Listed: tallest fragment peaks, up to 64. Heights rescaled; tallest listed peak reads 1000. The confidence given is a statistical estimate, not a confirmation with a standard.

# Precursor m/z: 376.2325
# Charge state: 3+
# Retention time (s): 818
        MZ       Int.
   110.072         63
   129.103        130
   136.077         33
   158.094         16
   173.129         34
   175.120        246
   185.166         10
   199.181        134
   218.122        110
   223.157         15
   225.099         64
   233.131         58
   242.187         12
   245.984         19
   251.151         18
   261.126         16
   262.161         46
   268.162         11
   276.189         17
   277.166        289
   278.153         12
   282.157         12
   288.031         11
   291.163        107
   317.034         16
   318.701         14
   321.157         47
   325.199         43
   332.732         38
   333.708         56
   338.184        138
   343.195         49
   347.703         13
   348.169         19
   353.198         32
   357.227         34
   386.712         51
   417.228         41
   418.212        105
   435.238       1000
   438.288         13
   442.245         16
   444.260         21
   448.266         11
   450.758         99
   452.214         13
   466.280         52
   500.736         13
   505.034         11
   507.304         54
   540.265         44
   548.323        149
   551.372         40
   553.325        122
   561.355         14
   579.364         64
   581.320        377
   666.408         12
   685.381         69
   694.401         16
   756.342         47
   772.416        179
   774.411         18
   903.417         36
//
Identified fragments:
110.072  imm. H
136.077  imm. Y
158.094  y1-NH3
175.120  y1
199.181  a2
218.122  y3++
223.157  int HL-CO
225.099  int SH
233.131  int PY-CO
242.187  int IK
251.151  int HL
261.126  int PY
321.157  y2-NH3
338.184  y2
343.195  y5++
353.198  int KSH
386.712  y6++
417.228  y3-H2O
418.212  y3-NH3
435.238  y3
442.245  y7-NH3++
450.758  y7++
466.280  int IKSH
507.304  y8++
548.323  y4
551.372  a5
561.355  b5-H2O
579.364  b5
685.381  y5
772.416  y6
Putative peptide: LIKSHLPYR, probability 99%
Calculated monoisotopic mass: 1125.6659 Da; Mass error: +8.7 ppm; From protein: Sulfotransferase 4A1 (SULT4A1, Q9BR01); Location: 107-115; Measured neutral mass: 1125.676 Da

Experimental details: The sample was obtained from Homo sapiens. Digestion protease: trypsin. Ions fragmented via HCD.